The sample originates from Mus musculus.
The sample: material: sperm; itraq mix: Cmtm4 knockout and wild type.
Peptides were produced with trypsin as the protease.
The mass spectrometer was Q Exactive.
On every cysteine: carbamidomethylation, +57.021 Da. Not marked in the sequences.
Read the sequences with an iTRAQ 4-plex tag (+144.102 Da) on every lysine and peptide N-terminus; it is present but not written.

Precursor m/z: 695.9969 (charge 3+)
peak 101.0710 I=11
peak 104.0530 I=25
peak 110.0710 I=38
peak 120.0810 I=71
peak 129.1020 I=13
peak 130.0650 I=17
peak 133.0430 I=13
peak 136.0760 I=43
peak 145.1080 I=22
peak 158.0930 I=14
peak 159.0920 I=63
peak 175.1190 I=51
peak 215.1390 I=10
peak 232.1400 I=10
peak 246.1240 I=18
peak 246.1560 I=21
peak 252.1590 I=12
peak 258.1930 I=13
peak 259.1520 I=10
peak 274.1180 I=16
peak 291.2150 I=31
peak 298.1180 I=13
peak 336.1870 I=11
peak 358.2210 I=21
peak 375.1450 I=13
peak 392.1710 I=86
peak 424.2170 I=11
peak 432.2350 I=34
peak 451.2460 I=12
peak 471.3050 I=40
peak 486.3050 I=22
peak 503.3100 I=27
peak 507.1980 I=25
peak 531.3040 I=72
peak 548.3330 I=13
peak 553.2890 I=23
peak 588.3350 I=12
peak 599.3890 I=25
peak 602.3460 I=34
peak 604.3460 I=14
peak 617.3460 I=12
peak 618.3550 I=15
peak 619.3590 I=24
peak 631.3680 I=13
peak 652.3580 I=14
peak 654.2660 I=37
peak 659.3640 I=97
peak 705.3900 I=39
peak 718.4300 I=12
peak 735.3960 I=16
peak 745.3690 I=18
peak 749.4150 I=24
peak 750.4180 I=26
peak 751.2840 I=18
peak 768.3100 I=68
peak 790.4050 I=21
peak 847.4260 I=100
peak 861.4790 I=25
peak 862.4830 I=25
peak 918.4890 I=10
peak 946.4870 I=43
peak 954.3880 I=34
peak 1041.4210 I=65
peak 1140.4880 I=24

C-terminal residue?
Arginine, R.

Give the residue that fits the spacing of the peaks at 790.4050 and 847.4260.
Gap of 57.0210 observed, consistent with residue mass 57.0215 for glycine (G).

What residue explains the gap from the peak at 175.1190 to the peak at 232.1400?
The gap comes to 57.0210. The residue that fits is glycine (G), residue mass 57.0215.

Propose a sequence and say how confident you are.
#1 TWVQMGVVSWNFDCGR - 0.99

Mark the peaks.
175.1190 -> y1; 232.1400 -> y2; 392.1710 -> y3; 507.1980 -> y4; 654.2660 -> y5; 768.3100 -> y6; 954.3880 -> y7; 1041.4210 -> y8; 1140.4880 -> y9; 246.1560 -> b1; 432.2350 -> b2; 531.3040 -> b3; 659.3640 -> b4; 790.4050 -> b5; 847.4260 -> b6; 946.4870 -> b7; 158.0930 -> y1-NH3; 375.1450 -> y3-NH3; 751.2840 -> y6-NH3; 503.3100 -> a3; 631.3680 -> a4; 246.1240 -> int. SW-CO; 274.1180 -> int. SW; 101.0710 -> imm. Q; 104.0530 -> imm. M; 120.0810 -> imm. F; 133.0430 -> imm. C(cam); 159.0920 -> imm. W; 145.1080 -> intact tag

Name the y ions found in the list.
y1, y2, y3, y4, y5, y6, y7, y8 and y9.

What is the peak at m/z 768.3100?
Identity of m/z 768.3100: y6 - the last 6 residues (NFDCGR), charge 1+.

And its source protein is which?
Serine protease 46 (Prss46, Q5M8S2), residues 244 to 259.